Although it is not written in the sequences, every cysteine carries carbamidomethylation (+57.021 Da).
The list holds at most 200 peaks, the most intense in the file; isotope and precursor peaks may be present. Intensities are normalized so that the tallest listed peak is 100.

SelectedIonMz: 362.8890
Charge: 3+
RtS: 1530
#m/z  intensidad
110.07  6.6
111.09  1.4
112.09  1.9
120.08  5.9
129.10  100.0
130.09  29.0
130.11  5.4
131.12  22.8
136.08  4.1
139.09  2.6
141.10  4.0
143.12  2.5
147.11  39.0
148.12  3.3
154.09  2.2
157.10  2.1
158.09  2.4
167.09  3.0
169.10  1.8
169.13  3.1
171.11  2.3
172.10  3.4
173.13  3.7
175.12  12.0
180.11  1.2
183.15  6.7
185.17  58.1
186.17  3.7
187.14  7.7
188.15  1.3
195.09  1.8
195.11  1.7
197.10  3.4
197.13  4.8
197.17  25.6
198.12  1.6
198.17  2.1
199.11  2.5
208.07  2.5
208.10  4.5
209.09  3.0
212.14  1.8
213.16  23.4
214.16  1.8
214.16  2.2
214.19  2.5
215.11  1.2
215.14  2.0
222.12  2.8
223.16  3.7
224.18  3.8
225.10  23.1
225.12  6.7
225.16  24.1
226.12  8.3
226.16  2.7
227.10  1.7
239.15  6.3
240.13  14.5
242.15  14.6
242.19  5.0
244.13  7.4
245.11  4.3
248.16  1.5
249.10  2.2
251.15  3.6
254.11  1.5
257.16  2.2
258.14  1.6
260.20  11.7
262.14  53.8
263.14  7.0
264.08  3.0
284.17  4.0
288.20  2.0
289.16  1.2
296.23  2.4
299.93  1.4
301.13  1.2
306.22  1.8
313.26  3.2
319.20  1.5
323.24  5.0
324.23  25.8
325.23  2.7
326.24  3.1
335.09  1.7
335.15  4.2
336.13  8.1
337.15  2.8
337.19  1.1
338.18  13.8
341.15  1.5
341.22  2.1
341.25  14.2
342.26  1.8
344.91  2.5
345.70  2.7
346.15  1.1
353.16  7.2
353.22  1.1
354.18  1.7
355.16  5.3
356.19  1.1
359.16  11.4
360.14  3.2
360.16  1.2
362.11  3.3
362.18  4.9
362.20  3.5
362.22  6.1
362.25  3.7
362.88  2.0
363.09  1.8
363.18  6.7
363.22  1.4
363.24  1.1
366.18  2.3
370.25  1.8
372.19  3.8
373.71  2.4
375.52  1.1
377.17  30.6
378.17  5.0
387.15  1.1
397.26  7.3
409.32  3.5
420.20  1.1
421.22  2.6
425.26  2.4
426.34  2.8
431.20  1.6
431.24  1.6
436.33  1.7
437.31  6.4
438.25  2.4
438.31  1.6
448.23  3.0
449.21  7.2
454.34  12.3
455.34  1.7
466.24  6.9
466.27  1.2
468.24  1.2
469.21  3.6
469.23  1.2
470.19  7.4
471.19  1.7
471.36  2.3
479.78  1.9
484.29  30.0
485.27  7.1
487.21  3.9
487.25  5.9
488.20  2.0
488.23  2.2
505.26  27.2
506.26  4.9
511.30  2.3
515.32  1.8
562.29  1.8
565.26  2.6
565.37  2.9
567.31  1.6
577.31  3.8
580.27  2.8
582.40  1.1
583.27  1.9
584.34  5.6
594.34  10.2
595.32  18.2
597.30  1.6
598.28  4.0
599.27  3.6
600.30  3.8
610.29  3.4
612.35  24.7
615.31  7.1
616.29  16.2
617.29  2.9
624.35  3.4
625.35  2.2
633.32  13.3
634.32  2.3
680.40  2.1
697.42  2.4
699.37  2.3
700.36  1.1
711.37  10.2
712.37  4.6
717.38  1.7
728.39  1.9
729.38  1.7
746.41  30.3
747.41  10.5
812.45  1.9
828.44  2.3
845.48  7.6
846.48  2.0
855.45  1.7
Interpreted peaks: y1 147.11, y2 262.14, y3 377.17, y4 505.26, y5 633.32, y6 746.41, y6++ 373.71, y7 845.48, y8++ 479.78, b2 242.19, b3 341.25, b4 454.34, b5 582.40, y1-H2O 129.10, y1-NH3 130.09, y2-H2O 244.13, y2-NH3 245.11, y3-H2O 359.16, y3-NH3 360.14, y4-H2O 487.25, y4-NH3 488.23, y5-H2O 615.31, y5-NH3 616.29, y6-H2O 728.39, y6-NH3 729.38, y7-NH3 828.44, b2-H2O 224.18, b2-NH3 225.16, b3-H2O 323.24, b3-NH3 324.23, b4-H2O 436.33, b4-NH3 437.31, b5-NH3 565.37, a2 214.19, a3 313.26, a4 426.34, internal-LVL 326.24, internal-VLQ 341.22, internal-LQK 370.25, internal-QKD 372.19, internal-LQKD 485.27, internal-QKDD 487.21, y1-H2O isotope 130.11, y1 isotope 148.12, b2-NH3 isotope 226.16, y2 isotope 263.14, b3-NH3 isotope 325.23, b3 isotope 342.26, y3-H2O isotope 360.16, y3 isotope 378.17, b4-NH3 isotope 438.31, b4 isotope 455.34, y4 isotope 506.26, y5-NH3 isotope 617.29, y5 isotope 634.32, y6 isotope 747.41, y7 isotope 846.48
Best candidate: KLVLQKDDK (confident)
Modified residues: none | Theoretical neutral mass: 1085.6445 Da | Precursor error: +0.7 ppm | Intensity explained: 46% | Protein match: Dynamin-like GTPase OPA1, mitochondrial (OPA1, O60313) | Protein's organism: Homo sapiens | Residues whose order the peaks leave open: none

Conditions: The analysed material came from Homo sapiens. Experimental condition: clinical group: histologically normal; time: adult; material: rectum; extract: basic reversed-phase peptide fractionation; method: basic reversed-phase fractionation, LTQ Orbitrap Elite; fraction: 01. Protein cleavage by trypsin. Fragmentation by HCD.